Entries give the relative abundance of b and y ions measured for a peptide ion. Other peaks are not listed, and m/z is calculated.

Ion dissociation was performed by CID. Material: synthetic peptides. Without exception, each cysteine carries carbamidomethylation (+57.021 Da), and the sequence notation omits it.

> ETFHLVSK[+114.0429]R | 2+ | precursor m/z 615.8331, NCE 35
175.119 | 2 [y1]
231.098 | 2 [b2]
258.116 | 2 [b4++]
314.658 | 1 [b5++]
378.166 | 1 [b3]
417.257 | 14 [y2]
427.254 | 53 [y6++]
500.788 | 51 [y7++]
504.289 | 96 [y3]
515.225 | 26 [b4]
528.777 | 2 [b8++]
551.312 | 20 [y8++]
603.357 | 100 [y4]
628.309 | 29 [b5]
716.441 | 89 [y5]
727.377 | 24 [b6]
814.409 | 3 [b7]
853.500 | 24 [y6]
1000.569 | 4 [y7]
1056.547 | 4 [b8]

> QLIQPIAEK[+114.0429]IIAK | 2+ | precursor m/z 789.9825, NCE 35
242.150 | 7 [b2]
331.234 | 4 [y3]
355.234 | 14 [b3]
444.318 | 5 [y4]
483.293 | 11 [b4]
500.313 | 3 [y8++]
548.840 | 22 [y9++]
568.327 | 2 [b9++]
580.345 | 3 [b5]
612.869 | 11 [y10++]
624.869 | 3 [b10++]
669.411 | 13 [y11++]
681.411 | 2 [b11++]
686.456 | 9 [y5]
693.429 | 9 [b6]
716.930 | 7 [b12++]
725.953 | 9 [y12++]
764.466 | 6 [b7]
815.499 | 15 [y6]
886.536 | 20 [y7]
893.509 | 5 [b8]
999.620 | 4 [y8]
1096.672 | 100 [y9]
1135.647 | 2 [b9]
1224.731 | 23 [y10]
1248.731 | 3 [b10]
1337.815 | 7 [y11]
1361.815 | 3 [b11]
1432.852 | 4 [b12]

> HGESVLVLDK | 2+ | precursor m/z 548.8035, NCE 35
195.088 | 21 [b2]
262.140 | 34 [y2]
312.161 | 1 [b6++]
324.130 | 9 [b3]
361.695 | 3 [b7++]
375.224 | 43 [y3]
411.162 | 4 [b4]
474.292 | 19 [y4]
475.751 | 4 [b9++]
510.231 | 14 [b5]
587.376 | 16 [y5]
623.315 | 43 [b6]
686.445 | 7 [y6]
722.383 | 72 [b7]
773.477 | 38 [y7]
835.467 | 43 [b8]
902.519 | 48 [y8]
950.494 | 52 [b9]
959.541 | 100 [y9]

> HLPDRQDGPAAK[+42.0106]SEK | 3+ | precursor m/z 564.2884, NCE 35
251.150 | 20 [b2]
431.712 | 5 [b7++]
614.818 | 4 [y11++]
664.839 | 1 [b12++]
720.857 | 100 [y13++]
772.420 | 2 [y7]
777.400 | 12 [y14++]
829.441 | 9 [y8]

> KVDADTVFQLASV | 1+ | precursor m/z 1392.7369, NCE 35
529.262 | 3 [b5]
630.309 | 2 [b6]
729.378 | 22 [b7]
864.483 | 3 [y8]
876.446 | 16 [b8]
1004.505 | 25 [b9]
1050.547 | 1 [y10]
1117.589 | 75 [b10]
1188.626 | 100 [b11]
1275.658 | 53 [b12]

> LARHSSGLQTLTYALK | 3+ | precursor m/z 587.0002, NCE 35
185.128 | 1 [b2]
260.197 | 4 [y2]
283.164 | 2 [b5++]
298.176 | 1 [y5++]
326.680 | 5 [b6++]
331.234 | 6 [y3]
341.230 | 4 [b3]
354.718 | 1 [y6++]
355.191 | 13 [b7++]
405.242 | 3 [y7++]
411.733 | 58 [b8++]
469.271 | 7 [y8++]
475.762 | 100 [b9++]
478.288 | 10 [b4]
494.297 | 13 [y4]
525.813 | 4 [y9++]
526.286 | 40 [b10++]
554.324 | 6 [y10++]
565.320 | 16 [b5]
595.345 | 31 [y5]
633.352 | 11 [b12++]
641.356 | 3 [y12++]
652.353 | 6 [b6]
708.429 | 39 [y6]
709.374 | 28 [b7]
714.883 | 4 [b13++]
750.402 | 24 [b14++]
787.936 | 6 [y14++]
806.944 | 18 [b15++]
809.477 | 80 [y7]
822.458 | 34 [b8]
823.455 | 15 [y15++]
937.535 | 31 [y8]
950.517 | 5 [b9]
1050.619 | 2 [y9]
1107.641 | 3 [y10]

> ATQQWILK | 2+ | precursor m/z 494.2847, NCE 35
147.113 | 12 [y1]
173.092 | 17 [b2]
260.197 | 33 [y2]
301.151 | 5 [b3]
373.281 | 19 [y3]
408.242 | 100 [y6++]
429.209 | 12 [b4]
458.766 | 36 [y7++]
559.360 | 33 [y4]
615.289 | 12 [b5]
687.419 | 55 [y5]
728.373 | 33 [b6]
815.477 | 86 [y6]
841.457 | 52 [b7]